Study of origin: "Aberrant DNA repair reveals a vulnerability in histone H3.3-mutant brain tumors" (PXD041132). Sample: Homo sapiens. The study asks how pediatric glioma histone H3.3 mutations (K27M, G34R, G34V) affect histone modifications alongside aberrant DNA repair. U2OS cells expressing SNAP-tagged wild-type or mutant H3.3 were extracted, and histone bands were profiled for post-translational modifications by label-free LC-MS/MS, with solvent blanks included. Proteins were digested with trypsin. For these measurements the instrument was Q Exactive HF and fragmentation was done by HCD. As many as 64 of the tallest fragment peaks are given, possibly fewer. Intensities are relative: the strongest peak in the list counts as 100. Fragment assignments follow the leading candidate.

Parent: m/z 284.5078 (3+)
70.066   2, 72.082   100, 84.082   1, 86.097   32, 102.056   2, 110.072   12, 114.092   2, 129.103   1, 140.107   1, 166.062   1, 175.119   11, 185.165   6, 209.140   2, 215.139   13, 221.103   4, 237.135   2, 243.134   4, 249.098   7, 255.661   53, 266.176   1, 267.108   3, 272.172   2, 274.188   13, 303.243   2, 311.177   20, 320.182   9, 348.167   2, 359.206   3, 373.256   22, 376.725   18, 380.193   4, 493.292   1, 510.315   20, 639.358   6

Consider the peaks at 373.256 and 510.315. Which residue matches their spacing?
The gap is 137.059, which matches histidine (H), residue mass 137.059.

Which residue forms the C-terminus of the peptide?
R (arginine).

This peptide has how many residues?
7 amino acid residues.

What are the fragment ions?
175.119 → y1
274.188 → y2
373.256 → y3
510.315 → y4
255.661 → y4(2+)
639.358 → y5
320.182 → y5(2+)
376.725 → y6(2+)
493.292 → y4-17
311.177 → y5-18(2+)
185.165 → a2
209.140 → internal HV-28
215.139 → internal LE-28
237.135 → internal HV
243.134 → internal LE
249.098 → internal EH-18
267.108 → internal EH
380.193 → internal LEH
72.082 → V immonium
86.097 → L/I immonium
102.056 → E immonium
110.072 → H immonium

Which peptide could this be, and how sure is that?
  VLEHVVR, probability 99%

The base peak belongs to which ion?
m/z 72.082 represents V immonium, namely the immonium ion of valine.

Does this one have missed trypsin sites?
Missed cleavages: none.

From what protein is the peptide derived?
Melanoma-associated antigen 4 (MAGEA4, P43358), residues 287 to 293 (shared; other genes: 1).